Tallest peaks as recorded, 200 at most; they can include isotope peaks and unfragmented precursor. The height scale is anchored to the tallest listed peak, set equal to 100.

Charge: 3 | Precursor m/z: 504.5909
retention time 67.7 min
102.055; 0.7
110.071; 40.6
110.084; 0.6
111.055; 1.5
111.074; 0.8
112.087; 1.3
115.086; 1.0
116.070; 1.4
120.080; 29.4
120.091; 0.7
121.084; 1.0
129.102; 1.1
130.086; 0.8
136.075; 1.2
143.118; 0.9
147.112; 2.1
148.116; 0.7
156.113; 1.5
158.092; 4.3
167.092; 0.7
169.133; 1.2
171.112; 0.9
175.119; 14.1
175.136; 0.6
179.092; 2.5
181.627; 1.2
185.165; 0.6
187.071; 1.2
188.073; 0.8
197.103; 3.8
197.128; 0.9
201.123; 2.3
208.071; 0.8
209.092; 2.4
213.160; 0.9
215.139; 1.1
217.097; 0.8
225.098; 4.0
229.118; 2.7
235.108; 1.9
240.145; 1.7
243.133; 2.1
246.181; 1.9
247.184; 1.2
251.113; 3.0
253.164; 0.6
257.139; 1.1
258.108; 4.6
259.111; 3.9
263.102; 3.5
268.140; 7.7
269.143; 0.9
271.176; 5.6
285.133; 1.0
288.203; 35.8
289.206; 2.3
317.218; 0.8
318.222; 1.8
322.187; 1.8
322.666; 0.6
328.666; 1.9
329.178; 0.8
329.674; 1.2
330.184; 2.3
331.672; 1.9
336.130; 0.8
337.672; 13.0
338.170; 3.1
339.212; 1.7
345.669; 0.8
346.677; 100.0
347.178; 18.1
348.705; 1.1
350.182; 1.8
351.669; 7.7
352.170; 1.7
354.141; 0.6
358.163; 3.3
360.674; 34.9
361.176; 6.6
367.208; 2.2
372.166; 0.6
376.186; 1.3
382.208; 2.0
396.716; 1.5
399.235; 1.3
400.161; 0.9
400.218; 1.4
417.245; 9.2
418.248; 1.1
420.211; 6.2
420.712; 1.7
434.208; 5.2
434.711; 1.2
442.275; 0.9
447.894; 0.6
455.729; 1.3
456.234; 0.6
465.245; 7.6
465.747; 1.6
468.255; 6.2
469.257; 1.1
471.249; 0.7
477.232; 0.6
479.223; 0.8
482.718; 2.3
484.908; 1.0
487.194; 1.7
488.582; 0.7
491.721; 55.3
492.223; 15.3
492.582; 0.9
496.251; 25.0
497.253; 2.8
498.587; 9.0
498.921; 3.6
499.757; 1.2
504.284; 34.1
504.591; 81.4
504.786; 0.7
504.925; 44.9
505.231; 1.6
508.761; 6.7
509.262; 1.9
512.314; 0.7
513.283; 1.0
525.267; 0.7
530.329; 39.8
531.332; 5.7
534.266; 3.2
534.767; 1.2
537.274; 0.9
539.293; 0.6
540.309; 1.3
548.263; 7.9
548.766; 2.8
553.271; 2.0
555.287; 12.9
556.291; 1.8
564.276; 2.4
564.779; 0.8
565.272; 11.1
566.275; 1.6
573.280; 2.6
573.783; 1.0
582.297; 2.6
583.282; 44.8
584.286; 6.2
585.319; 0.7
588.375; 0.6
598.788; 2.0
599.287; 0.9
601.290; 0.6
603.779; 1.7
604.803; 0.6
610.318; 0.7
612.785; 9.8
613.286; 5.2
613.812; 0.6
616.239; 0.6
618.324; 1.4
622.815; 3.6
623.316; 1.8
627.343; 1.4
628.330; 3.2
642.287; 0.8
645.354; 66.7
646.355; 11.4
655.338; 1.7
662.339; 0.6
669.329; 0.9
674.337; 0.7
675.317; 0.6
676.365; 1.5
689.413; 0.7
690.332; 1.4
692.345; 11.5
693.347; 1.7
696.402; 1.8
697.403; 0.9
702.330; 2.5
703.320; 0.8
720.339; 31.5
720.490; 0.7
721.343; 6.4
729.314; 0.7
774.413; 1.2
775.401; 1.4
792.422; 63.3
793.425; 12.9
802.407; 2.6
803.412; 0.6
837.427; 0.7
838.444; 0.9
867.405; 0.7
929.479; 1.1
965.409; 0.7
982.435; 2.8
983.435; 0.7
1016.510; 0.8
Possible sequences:
  (-17.03)-QRVESHFDLELR	0.99
Error: -1.3 ppm
Intensity explained: 76%
Bonds covered: 10 of 11
Matched peaks: y1 (175.119) | y2 (288.203) | y3 (417.245) | y4 (530.329) | y5 (645.354) | y6 (792.422) | y6^2+ (396.716) | y7 (929.479) | y7^2+ (465.245) | y8 (1016.510) | y8^2+ (508.761) | y9^2+ (573.280) | y10^2+ (622.815) | b2 (268.140) | b3 (367.208) | b4 (496.251) | b5 (583.282) | b6 (720.339) | b6^2+ (360.674) | b7 (867.405) | b7^2+ (434.208) | b8 (982.435) | b8^2+ (491.721) | b9^2+ (548.263) | b10^2+ (612.785) | b11^2+ (669.329) | y1-NH3 (158.092) | y2-NH3 (271.176) | y3-H2O (399.235) | y3-NH3 (400.218) | y4-H2O (512.314) | y5-H2O (627.343) | y5-NH3 (628.330) | y6-H2O (774.413) | y6-NH3 (775.401) | y8-H2O^2+ (499.757) | y9-H2O^2+ (564.276) | y10-H2O^2+ (613.812) | b2-NH3 (251.113) | b3-NH3 (350.182) | b4-NH3 (479.223) | b5-H2O (565.272) | b6-H2O (702.330) | b6-NH3 (703.320) | b6-H2O^2+ (351.669) | b8-NH3 (965.409) | b8-H2O^2+ (482.718) | b10-H2O^2+ (603.779) | a2 (240.145) | a3 (339.212) | a4 (468.255) | a5 (555.287) | a6 (692.345) | prec-H2O^3+ (498.587) | prec^3+ (504.591) | internal SH-CO (197.103) | internal VE-CO (201.123) | internal LE-CO (215.139) | internal SH (225.098) | internal VE (229.118) | internal FD-CO (235.108) | internal LE (243.133) | internal HF-CO (257.139) | internal FD (263.102) | internal HF (285.133) | internal ESH-H2O (336.130) | internal ESH (354.141) | internal SHF (372.166) | internal FDL (376.186) | internal HFD (400.161) | internal SHFD (487.194) | internal FDLE (505.231) | immonium E (102.055) | immonium H (110.071) | immonium R-NH3 (112.087) | immonium F (120.080) | immonium H 13C (111.074) | immonium F 13C (121.084) | b2 13C (269.143) | y2 13C (289.206) | b6-H2O^2+ 13C (352.170) | b6^2+ 13C (361.176) | y3 13C (418.248) | b7^2+ 13C (434.711) | y7^2+ 13C (465.747) | a4 13C (469.257) | b8^2+ 13C (492.223) | b4 13C (497.253) | prec-H2O^3+ 13C (498.921) | prec^3+ 13C (504.925) | y8^2+ 13C (509.262) | y4 13C (531.332) | b9^2+ 13C (548.766) | a5 13C (556.291) | y9-H2O^2+ 13C (564.779) | b5-H2O 13C (566.275) | y9^2+ 13C (573.783) | b5 13C (584.286) | b10^2+ 13C (613.286) | y10^2+ 13C (623.316) | y5 13C (646.355) | a6 13C (693.347) | b6 13C (721.343) | y6 13C (793.425) | b8 13C (983.435)

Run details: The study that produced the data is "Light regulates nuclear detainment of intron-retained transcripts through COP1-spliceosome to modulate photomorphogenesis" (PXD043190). Taxon: Arabidopsis thaliana. Recorded for this sample: genotype: DCS3 overexpression (HA tag); treatment: immunoprecipitation bait DCS3 (HA tag). enzyme=trypsin. MS/MS on Orbitrap Fusion, fragmentation by HCD.